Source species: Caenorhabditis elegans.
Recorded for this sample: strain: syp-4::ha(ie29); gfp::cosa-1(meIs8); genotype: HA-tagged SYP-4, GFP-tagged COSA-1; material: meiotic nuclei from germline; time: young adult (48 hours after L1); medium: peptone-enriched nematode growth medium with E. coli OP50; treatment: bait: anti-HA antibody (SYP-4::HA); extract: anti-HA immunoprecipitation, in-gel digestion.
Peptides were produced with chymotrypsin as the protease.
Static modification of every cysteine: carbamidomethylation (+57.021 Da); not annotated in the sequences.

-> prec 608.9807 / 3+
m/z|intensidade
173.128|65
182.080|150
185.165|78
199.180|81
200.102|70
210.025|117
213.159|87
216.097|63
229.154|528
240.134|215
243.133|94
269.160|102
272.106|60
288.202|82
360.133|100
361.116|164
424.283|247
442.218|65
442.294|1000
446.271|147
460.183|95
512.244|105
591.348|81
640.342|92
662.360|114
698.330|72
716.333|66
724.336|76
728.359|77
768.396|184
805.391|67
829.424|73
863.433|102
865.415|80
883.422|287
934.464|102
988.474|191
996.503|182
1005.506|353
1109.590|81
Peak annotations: 240.134 is b2-H2O | 269.160 is y2 | 360.133 is internal-CAQ | 442.218 is y8^2+ | 512.244 is y4 | 640.342 is y5 | 698.330 is b6-H2O | 716.333 is b6 | 768.396 is y7 | 829.424 is b7 | 865.415 is y8-H2O | 883.422 is y8 | 996.503 is y9 | 1109.590 is y10
Ranking: {"EKVCAQLIDGAKNEHL": 0.90}
Modifications: only the fixed ones | Calculated mass: 1823.9200 Da | Precursor error: +0.2 ppm | Bonds covered: 7 of 15 | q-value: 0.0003 | From protein: Small ribosomal subunit protein uS10 (rps-20, Q8WQA8) | Residues: 32-47 | Species: Caenorhabditis elegans | Measured neutral mass: 1823.920 Da